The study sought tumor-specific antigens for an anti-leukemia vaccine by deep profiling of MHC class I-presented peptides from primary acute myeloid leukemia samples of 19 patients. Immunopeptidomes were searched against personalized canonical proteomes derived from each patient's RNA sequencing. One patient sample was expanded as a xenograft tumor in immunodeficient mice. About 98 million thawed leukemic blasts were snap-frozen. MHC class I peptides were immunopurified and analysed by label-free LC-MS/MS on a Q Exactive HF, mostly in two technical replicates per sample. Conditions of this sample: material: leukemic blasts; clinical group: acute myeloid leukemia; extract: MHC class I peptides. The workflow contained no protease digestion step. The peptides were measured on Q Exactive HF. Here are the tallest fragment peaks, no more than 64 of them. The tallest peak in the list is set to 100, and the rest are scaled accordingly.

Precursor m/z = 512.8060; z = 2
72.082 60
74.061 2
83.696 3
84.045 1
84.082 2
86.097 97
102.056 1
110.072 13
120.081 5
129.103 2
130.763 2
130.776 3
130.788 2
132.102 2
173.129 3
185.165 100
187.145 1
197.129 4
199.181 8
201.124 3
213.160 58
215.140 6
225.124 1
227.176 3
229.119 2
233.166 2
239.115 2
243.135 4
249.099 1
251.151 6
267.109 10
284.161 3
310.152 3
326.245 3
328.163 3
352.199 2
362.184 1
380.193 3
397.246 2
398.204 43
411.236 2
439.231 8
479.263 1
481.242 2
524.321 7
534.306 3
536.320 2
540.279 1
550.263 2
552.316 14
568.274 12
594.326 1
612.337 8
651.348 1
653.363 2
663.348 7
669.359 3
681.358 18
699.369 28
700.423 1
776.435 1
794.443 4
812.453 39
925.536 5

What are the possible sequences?
* VLLSTIHEL, probability 0.99

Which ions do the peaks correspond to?
132.102 is y(1) | 398.204 is y(3) | 612.337 is y(5) | 699.369 is y(6) | 812.453 is y(7) | 925.536 is y(8) | 213.160 is b(2) | 326.245 is b(3) | 243.135 is y(2)-H2O | 380.193 is y(3)-H2O | 594.326 is y(5)-H2O | 681.358 is y(6)-H2O | 794.443 is y(7)-H2O | 185.165 is a(2) | 173.129 is internal LS-CO | 187.145 is internal TI-CO | 197.129 is internal TI-H2O | 199.181 is internal LL-CO | 201.124 is internal LS | 215.140 is internal TI | 227.176 is internal LL | 239.115 is internal HE-CO | 249.099 is internal HE-H2O | 251.151 is internal IH | 267.109 is internal HE | 352.199 is internal TIH | 439.231 is internal STIH | 481.242 is internal TIHE | 72.082 is immonium V | 74.061 is immonium T | 84.045 is immonium E-H2O | 86.097 is immonium L/I | 102.056 is immonium E | 110.072 is immonium H

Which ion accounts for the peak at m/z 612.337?
The ion at m/z 612.337 is y(5), corresponding to the last 5 residues (TIHEL), charge 1+.